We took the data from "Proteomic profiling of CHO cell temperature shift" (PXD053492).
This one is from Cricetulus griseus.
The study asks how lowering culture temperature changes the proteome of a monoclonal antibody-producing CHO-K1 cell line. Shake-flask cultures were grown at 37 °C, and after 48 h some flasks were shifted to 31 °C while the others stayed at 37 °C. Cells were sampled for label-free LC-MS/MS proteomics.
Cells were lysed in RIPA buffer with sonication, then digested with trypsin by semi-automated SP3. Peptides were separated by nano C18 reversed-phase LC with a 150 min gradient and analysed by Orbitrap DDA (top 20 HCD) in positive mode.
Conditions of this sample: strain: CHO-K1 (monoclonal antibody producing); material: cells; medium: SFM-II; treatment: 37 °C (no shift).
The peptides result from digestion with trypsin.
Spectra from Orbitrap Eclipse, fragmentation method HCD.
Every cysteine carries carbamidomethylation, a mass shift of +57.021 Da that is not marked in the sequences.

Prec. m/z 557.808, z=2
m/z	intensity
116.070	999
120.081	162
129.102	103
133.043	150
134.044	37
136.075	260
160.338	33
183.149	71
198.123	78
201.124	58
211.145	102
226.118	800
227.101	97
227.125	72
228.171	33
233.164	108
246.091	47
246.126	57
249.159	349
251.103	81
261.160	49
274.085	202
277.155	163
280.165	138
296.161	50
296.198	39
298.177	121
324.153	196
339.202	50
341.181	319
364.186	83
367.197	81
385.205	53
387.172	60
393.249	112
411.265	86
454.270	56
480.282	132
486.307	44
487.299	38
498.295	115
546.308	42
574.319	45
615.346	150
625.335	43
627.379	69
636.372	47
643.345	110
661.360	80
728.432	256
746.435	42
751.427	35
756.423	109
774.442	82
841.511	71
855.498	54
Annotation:
ion	m/z
y(1)	116.07
y(3)	341.18
y(4)	454.27
y(7)	751.43
b(2)	277.16
b(3)	364.19
b(5)	574.32
b(6)	661.36
b(7)	774.44
y(2)-H2O	226.12
y(2)-NH3	227.10
y(3)-NH3	324.15
y(6)-H2O	636.37
b(6)-H2O	643.35
b(7)-H2O	756.42
a(2)	249.16
int(PL-CO)	183.15
int(LS)	201.12
int(PL)	211.15
int(YS)	251.10
int(SPL-H2O)	280.17
int(SPL)	298.18
int(LPQ)	339.20
int(SPLS)	385.21
imm Y	136.08
Sequence: IYSPLSLPQP
P(correct): 99%
Mods: none
Elemental formula: C53H83N11O15
Cleavages seen: 6 of 9
Protein: ATP synthase F(0) complex subunit 8 (MT-ATP8, P14414)
Taxon: Cricetulus griseus
Neutral mass: 1113.601 Da